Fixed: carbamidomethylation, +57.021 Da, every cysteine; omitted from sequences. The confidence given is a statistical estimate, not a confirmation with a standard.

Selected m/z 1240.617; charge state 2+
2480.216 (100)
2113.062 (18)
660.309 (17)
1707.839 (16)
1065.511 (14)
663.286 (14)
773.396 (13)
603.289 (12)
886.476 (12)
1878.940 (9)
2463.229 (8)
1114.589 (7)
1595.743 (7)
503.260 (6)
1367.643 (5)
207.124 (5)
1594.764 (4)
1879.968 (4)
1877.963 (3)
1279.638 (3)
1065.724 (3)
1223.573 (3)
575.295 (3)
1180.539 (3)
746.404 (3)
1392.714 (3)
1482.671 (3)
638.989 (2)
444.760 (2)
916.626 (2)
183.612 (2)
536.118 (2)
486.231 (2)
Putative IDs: {"[-18.0106]-EVGTPHGIILDSVDAAFICPGSSR": "35%"}
Measured neutral mass: 2479.219 Da
Marked peaks: 2480.216 p; 660.309 b7; 1707.839 y16; 1065.511 y10; 663.286 y6; 773.396 b8; 603.289 b6; 886.476 b9; 1114.589 b11; 503.260 y5; 1594.764 y15; 1877.963 y18; 575.295 a6; 1180.539 y11; 486.231 y5-NH3

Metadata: Organism of origin: Homo sapiens. Conditions of this sample: material: cerebrospinal fluid. Cleavage enzyme: trypsin. Instrument of acquisition: Q Exactive. Processing: isotope clusters collapsed and converted to charge 1; other peaks left as measured.